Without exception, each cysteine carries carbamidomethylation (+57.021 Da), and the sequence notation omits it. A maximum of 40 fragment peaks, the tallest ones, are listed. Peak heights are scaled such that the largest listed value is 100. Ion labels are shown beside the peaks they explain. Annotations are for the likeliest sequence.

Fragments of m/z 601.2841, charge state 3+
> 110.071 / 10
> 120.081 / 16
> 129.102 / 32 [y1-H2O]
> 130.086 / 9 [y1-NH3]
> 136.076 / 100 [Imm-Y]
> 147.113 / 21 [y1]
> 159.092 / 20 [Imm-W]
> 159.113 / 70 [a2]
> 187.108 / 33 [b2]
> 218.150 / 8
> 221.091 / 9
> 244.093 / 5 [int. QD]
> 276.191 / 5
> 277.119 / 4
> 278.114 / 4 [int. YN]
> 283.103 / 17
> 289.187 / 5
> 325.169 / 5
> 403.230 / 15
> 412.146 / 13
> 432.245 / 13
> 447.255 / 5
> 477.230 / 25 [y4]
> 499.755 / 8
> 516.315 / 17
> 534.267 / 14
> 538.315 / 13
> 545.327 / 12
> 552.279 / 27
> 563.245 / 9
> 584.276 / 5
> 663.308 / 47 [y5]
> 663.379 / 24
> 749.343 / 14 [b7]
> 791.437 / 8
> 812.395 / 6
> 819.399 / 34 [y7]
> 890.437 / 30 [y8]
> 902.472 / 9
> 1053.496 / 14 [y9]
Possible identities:
  SVVDYNAYAGVWSQDK [90%]
Chemical formula: C81H116N20O27
Calculated monoisotopic mass: 1800.8319 Da
Bonds covered: 7 of 15
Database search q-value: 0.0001
Protein's organism: Mus musculus
Neutral mass: 1800.830 Da

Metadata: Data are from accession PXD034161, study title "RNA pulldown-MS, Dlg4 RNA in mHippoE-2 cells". The sample under study is from Mus musculus. Experimental condition: strain: mHippoE-2; material: hippocampal cell line lysate; extract: RNA pulldown, streptavidin-agarose, biotin elution. Proteolysis: trypsin. Data were collected on Q Exactive HF.